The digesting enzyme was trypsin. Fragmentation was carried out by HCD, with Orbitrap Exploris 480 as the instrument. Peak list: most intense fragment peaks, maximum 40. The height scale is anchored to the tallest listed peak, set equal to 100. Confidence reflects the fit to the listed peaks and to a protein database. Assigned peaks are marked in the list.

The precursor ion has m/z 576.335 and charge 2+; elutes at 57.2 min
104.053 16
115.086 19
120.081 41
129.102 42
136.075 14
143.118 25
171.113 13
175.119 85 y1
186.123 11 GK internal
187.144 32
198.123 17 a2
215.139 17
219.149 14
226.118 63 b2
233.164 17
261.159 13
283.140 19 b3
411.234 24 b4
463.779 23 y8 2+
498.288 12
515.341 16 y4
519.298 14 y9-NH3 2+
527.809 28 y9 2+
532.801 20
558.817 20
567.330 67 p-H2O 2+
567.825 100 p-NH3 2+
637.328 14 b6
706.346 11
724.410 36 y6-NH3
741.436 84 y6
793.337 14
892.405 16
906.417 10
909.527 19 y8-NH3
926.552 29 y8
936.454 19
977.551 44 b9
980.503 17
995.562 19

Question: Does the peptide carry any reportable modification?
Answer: The answer is no.

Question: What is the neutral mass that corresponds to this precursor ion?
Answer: The value is 1150.655 Da, the product of (m/z − 1.00728) and 2.

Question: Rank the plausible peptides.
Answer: PQGKPEALRR
Assignment confidence: 99%